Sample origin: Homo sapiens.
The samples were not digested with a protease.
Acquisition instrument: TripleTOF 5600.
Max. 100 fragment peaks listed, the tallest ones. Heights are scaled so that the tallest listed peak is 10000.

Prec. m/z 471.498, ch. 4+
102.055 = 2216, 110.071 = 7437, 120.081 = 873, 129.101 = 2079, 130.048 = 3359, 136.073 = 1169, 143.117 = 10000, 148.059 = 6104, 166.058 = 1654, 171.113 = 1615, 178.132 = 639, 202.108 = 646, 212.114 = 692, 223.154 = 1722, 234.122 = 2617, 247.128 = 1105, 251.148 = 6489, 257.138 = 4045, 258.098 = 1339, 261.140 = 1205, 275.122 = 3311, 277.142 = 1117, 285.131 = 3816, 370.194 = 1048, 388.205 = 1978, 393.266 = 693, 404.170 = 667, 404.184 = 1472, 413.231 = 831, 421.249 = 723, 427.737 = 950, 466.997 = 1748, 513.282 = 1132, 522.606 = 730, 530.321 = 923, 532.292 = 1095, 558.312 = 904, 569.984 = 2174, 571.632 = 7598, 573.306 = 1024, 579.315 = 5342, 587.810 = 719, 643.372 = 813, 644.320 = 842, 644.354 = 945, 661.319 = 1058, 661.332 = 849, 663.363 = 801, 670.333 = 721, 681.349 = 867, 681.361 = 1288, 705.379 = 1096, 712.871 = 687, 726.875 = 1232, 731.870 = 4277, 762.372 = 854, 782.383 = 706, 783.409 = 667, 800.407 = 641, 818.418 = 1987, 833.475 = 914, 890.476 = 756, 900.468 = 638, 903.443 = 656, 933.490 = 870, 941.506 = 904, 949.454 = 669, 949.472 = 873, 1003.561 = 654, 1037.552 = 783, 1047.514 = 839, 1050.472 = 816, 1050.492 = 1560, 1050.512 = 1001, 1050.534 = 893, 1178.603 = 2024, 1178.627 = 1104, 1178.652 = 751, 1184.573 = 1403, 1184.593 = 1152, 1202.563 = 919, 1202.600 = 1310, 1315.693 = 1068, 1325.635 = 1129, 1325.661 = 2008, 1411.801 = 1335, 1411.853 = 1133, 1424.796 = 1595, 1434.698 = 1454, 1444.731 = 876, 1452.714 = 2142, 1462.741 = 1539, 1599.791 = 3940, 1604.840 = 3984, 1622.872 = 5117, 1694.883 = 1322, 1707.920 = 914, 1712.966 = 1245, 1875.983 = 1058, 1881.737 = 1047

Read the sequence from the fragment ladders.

For the precursor at m/z 471.498 in charge state 4+, the neutral mass is 1881.963 Da.

The y series is read from the C-terminus and starts from water plus a proton (19.018):
y1 148.059: +129.041 = E
y2 261.140: +113.081 = L/I
y? 681.361: +420.221 = residues left unassigned
y? 818.418: +137.057 = H
y? 949.454: +131.036 = M
y? 1050.512: +101.058 = T
y? 1178.603: +128.091 = K
y? 1325.661: +147.058 = F
y? 1599.791: +274.130 = maybe H + H
Step from the last y ion to MH+: 283.18 = residues left unassigned

Start at 1.007 (a proton) and follow the b series from the N-terminus:
b2 171.113: +170.106 = a mass that would fit A + V, or G + L/I
b4 421.249: +250.136 = a mass that would fit H + L/I
b5 558.312: +137.063 = H
b6 705.379: +147.067 = F
b7 833.475: +128.096 = K

From b 171.113, y 1599.791 and the neutral mass: 113.07 = L/I
From b 421.249, y 1599.791 and the neutral mass: 137.06 = H

These steps get as far as (170.106 Da)LHHFKTMH(420.221 Da)LE, leaving the gaps open. Read L as L or I.

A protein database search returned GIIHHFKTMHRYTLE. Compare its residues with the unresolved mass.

170.106 Da is GI, whose residues add up to 170.106.
420.221 Da is RYT, whose residues add up to 420.212.
Whole peptide: calculated 1881.967 Da, measured 1881.963.

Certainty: firm
Peak annotations: {"Imm-E": 102.06, "Imm-H": 110.07, "Imm-F": 120.08, "y1-H2O+": 130.05, "Imm-Y": 136.07, "a2+": 143.12, "y1+": 148.06, "b2+": 171.11, "int IH-CO": 223.15, "int HH-CO": 247.13, "int IH": 251.15, "int HF-CO": 257.14, "y2+": 261.14, "int HH": 275.12, "int HF": 285.13, "int IHH": 388.21, "a4+": 393.27, "int HFK": 413.23, "b4+": 421.25, "parent-H2O++++": 467.00, "a5+": 530.32, "b5+": 558.31, "y13+++": 571.63, "b14+++": 579.32, "y10++": 663.36, "y5+": 681.36, "b6+": 705.38, "y11++": 731.87, "y12++": 800.41, "y6+": 818.42, "b7+": 833.48, "y7+": 949.45, "b9-H2O+": 1047.51, "y8+": 1050.51, "y9+": 1178.60, "b10-H2O+": 1184.59, "b10+": 1202.60, "y10+": 1325.66, "y11-H2O+": 1444.73, "y11+": 1462.74, "y12+": 1599.79, "b13-H2O+": 1604.84, "b13+": 1622.87, "y13-H2O+": 1694.88}